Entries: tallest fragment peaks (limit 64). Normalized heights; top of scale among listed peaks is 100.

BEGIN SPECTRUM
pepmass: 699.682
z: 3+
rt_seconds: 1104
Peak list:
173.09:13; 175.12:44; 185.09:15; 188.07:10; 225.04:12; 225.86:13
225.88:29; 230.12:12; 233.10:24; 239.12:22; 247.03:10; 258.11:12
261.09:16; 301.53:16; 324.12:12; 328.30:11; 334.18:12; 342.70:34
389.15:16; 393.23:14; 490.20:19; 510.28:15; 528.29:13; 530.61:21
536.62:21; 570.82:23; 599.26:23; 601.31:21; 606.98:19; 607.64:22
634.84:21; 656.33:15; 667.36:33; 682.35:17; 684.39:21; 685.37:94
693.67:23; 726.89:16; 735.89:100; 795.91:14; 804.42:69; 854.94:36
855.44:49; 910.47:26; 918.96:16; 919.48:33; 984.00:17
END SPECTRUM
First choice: MEQTHTTQGGVAATPGAQRR [very high]
Modified residues: none
Elemental formula: C84H141N31O30S
Theoretical neutral mass: 2096.0181 Da
Backbone bonds with an ion: 10 of 19
From protein: Response regulator transcription factor (OGH68_24690, A0ABY6ILT4)
Taxon: Streptomyces peucetius
Neutral mass: 2096.024 Da
Residues whose order the peaks leave open: M1-E2, G9-A13, P15-R19
Peak annotations:
m/z 173.09: internal AT
m/z 175.12: y1
m/z 233.10: a2
m/z 258.11: internal EQ
m/z 261.09: b2
m/z 334.18: y6-17^2
m/z 342.70: y6^2
m/z 389.15: b3
m/z 393.23: y7^2
m/z 490.20: b4
m/z 570.82: y12^2
m/z 634.84: y13^2
m/z 667.36: y6-17
m/z 684.39: y6
m/z 685.37: y14^2
m/z 693.67: precursor-18^3
m/z 726.89: y15-18^2
m/z 735.89: y15^2
m/z 795.91: y16-17^2
m/z 804.42: y16^2
m/z 854.94: y17^2
m/z 855.44: y17^2 13C
m/z 910.47: y18-17^2
m/z 918.96: y18^2

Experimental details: In terms of species, the sample is from Streptomyces peucetius subsp. caesius. The protease here was trypsin. Acquisition details: instrument Q Exactive HF, fragmentation HCD.